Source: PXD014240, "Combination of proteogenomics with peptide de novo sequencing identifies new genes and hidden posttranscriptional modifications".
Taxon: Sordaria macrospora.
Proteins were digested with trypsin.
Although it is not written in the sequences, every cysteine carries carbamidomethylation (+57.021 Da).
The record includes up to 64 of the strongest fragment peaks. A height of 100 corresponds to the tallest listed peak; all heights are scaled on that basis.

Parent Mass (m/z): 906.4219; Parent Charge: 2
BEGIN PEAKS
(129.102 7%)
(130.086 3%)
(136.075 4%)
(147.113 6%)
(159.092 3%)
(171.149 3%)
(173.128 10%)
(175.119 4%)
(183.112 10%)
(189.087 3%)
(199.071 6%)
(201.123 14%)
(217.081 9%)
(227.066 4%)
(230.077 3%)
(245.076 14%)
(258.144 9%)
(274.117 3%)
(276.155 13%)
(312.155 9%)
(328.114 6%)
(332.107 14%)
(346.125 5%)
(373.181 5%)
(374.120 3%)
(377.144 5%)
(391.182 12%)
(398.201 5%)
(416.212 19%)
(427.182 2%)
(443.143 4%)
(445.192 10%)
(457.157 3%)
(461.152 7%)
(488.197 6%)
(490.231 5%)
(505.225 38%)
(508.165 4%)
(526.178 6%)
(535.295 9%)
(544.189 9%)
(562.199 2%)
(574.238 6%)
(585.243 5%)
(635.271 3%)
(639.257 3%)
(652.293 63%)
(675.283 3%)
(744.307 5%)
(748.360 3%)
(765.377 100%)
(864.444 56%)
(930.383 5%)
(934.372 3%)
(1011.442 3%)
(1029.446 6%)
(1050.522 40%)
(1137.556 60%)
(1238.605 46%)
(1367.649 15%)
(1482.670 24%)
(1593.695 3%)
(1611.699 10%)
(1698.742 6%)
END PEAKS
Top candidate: LSEDETSWVLFNDEK
Estimated confidence: near certain
Competing matches: none close
Formula: C80H118N18O30; Calculated mass: 1810.8261 Da; Matched intensity: 87%; Bonds covered: 14 of 14; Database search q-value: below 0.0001; From protein: Ubiquitin carboxyl-terminal hydrolase (SMACR_09023, A0A8S8ZXH7); Location: 752-766
Marked peaks:
129.102: y1-H2O
130.086: y1-NH3
147.113: y1
159.092: immonium W
173.128: a2
183.112: b2-H2O
189.087: internal-TS
199.071: internal-SE-H2O
201.123: b2
217.081: internal-SE
227.066: internal-ED-H2O
230.077: internal-ND
245.076: internal-ED
258.144: y2-H2O
274.117: internal-SW
276.155: y2
312.155: b3-H2O
328.114: internal-DET-H2O
332.107: internal-SED
346.125: internal-DET
374.120: internal-EDE
377.144: internal-FND
391.182: y3
427.182: b4-H2O
445.192: b4
461.152: internal-SEDE
488.197: y4-NH3
490.231: internal-LFND
505.225: y4
574.238: b5
635.271: y5-NH3
652.293: y5
675.283: b6
744.307: b7-H2O
765.377: y6
864.444: y7
930.383: b8-H2O
1029.446: b9-H2O
1050.522: y8
1137.556: y9
1238.605: y10
1367.649: y11
1482.670: y12
1593.695: y13-H2O
1698.742: y14